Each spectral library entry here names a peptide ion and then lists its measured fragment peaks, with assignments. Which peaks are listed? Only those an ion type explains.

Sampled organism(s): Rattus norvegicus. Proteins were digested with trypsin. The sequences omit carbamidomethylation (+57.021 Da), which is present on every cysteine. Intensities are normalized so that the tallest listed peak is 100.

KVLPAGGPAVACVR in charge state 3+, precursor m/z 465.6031
(112.087,3) (imm R-NH3)
(133.043,11) (imm C(cam))
(158.092,8) (y1-NH3)
(175.119,44) (y1)
(211.144,7) (b2-NH3)
(212.103,7) (int. GGP)
(219.657,5) (b4++)
(226.118,15) (int. PAG)
(255.176,6) (b5++)
(257.161,14) (y2-NH3)
(274.187,14) (y2)
(283.140,55) (int. PAGG)
(283.686,8) (b6++)
(323.244,10) (b3-H2O)
(331.143,8) (int. VAC)
(339.203,7) (int. LPAG)
(341.254,17) (b3)
(386.710,7) (y7++)
(417.190,11) (y3-NH3)
(434.217,29) (y3)
(438.307,9) (b4)
(451.230,9) (int. PAGGPA)
(488.227,8) (y4-NH3)
(505.254,100) (y4)
(509.342,6) (b5)
(566.365,6) (b6)
(595.392,8) (a7)
(604.323,76) (y5)
(605.375,5) (b7-H2O)
(623.386,55) (b7)
(675.359,49) (y6)
(763.479,6) (a9)
(772.411,11) (y7)
(791.477,17) (b9)
(886.452,8) (y9)
How sure: firm, 99%

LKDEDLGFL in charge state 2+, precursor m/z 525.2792
(102.055,1) (imm E)
(120.081,100) (imm F)
(132.102,25) (y1)
(177.102,11) (int. GF-CO)
(201.123,3) (int. DL-CO)
(205.097,4) (int. GF)
(217.082,2) (int. DE-CO)
(229.118,2) (int. DL)
(242.186,3) (b2)
(244.129,2) (int. KD)
(245.077,4) (int. DE)
(279.170,6) (y2)
(286.139,2) (int. DLG)
(342.093,1) (int. DED-H2O)
(357.213,3) (b3)
(360.103,8) (int. DED)
(473.187,1) (int. DEDL)
(486.255,2) (b4)
(488.198,1) (int. KDED)
(583.271,1) (b5-H2O)
(601.282,3) (b5)
(753.375,1) (b7-H2O)
(771.388,3) (b7)
How sure: good, 95%

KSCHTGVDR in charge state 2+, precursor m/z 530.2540
(110.071,34) (imm H)
(175.119,100) (y1)
(446.236,50) (y4)
(547.283,67) (y5)
(684.340,46) (y6)
(844.371,46) (y7)
(931.403,64) (y8)
How sure: firm, 99%

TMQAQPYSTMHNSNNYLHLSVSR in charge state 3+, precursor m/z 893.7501
(101.071,100) (imm Q)
(110.071,36) (imm H)
(175.119,30) (y1)
(200.103,26) (int. QA)
(205.100,63) (a2)
(233.095,22) (b2)
(361.154,36) (b3)
(432.191,26) (b4)
(448.249,33) (y4)
(561.333,22) (y5)
(698.393,46) (y6)
(811.476,21) (y7)
(1060.497,24) (y18++)
(1061.003,33) (y18++ isotope)
(1289.651,21) (y11)
(1403.701,21) (y12)
How sure: firm, 99%

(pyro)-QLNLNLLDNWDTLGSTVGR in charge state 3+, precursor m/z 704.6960
(159.091,57) (imm W)
(175.118,27) (y1)
(197.128,24) (a2)
(200.139,27) (int. LN-CO)
(225.122,18) (b2)
(228.133,17) (int. LN)
(339.165,89) (b3)
(519.286,25) (y5)
(576.308,100) (y6)
(679.375,19) (b6)
(689.391,19) (y7)
(790.438,18) (y8)
(905.464,15) (y9)
How sure: firm, 99%